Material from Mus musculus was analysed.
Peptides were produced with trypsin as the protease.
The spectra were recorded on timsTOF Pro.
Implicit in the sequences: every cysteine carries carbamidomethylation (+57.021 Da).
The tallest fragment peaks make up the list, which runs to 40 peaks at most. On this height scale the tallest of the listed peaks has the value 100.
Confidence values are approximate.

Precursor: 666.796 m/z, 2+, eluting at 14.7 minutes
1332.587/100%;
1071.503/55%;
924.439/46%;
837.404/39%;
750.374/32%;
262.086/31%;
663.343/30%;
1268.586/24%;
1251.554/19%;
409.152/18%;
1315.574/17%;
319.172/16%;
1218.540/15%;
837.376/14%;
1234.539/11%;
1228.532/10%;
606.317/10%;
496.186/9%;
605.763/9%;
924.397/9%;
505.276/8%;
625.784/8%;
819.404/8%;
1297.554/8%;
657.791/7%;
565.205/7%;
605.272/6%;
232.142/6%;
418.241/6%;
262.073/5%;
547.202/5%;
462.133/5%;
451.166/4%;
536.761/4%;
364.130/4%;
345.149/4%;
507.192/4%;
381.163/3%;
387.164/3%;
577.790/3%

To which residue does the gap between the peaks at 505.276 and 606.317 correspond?
The gap comes to 101.041. The residue that fits is threonine (T), residue mass 101.048.

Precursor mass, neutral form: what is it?
Neutral mass = 2 × (m/z − 1.00728) = 1331.577 Da.

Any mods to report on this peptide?
Yes. On the peptide: oxidation on M2.

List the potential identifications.
NM[Oxidation]FSSSGTSVSGR
Certainty: 99%

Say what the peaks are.
y2 232.142
y3 319.172
y4 418.241
y5 505.276
y6 606.317
y7 663.343
y8 750.374
y9 837.404
y10 924.439
y11 1071.503
y12 1218.540
b2 262.086
b3 409.152
b4 496.186
y9-18 819.404
b5-18 565.205
a3 381.163
p-18^2+ 657.791
p 1332.587

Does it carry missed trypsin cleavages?
None were missed.

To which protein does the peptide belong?
Nuclear pore complex protein Nup153 (Nup153, E9Q3G8), residues 1440 to 1452.

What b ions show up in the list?
b2, b3 and b4.

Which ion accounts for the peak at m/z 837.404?
Peak at m/z 837.404, assigned y9: the last 9 residues (SSGTSVSGR), charge 1+.